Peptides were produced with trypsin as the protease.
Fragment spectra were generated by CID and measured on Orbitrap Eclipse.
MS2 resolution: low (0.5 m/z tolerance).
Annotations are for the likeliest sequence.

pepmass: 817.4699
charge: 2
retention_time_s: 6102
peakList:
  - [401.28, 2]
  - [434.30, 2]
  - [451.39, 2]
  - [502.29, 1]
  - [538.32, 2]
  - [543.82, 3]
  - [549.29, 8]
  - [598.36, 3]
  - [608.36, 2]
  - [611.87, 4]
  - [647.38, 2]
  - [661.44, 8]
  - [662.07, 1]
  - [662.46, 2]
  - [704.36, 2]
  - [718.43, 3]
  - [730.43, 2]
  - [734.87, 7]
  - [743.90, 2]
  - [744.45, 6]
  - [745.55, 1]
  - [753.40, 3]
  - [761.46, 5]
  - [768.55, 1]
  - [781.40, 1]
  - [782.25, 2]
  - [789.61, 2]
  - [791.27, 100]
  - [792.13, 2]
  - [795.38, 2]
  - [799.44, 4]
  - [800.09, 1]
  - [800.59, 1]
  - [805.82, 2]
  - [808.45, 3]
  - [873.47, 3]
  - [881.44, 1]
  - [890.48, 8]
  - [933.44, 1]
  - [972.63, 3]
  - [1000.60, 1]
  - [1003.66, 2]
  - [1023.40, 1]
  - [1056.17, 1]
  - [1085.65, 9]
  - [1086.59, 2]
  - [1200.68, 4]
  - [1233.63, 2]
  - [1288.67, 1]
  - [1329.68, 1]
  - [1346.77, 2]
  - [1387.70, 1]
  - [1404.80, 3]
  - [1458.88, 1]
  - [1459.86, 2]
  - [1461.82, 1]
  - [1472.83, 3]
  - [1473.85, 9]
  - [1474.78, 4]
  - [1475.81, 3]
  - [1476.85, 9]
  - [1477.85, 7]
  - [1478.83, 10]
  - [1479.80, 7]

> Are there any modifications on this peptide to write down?
Modified: yes (a TMTpro tag on the N-terminus).

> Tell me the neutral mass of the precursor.
Neutral mass = 2 × (m/z − 1.00728) = 1632.925 Da.

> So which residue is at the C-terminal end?
R, arginine.

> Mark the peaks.
401.28 -> y3+ | 549.29 -> b2+ | 744.45 -> y6+ | 745.55 -> y6+ 13C | 761.46 -> b4+ | 808.45 -> parent-H2O++ | 873.47 -> y7+ | 890.48 -> b5+ | 972.63 -> y8+ | 1003.66 -> b6+ | 1085.65 -> y9+ | 1200.68 -> y10+ | 1233.63 -> b8+ | 1346.77 -> b9+ | 1459.86 -> b10+

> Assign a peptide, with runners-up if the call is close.
* (+304.21)-EDLVELTELLR: 0.99

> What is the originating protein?
Uncharacterized protein (KY5_2807, A0A291Q8L1), residues 96 to 106.

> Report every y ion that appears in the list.
y3, y6, y7, y8, y9 and y10.

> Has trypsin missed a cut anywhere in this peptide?
Zero missed sites.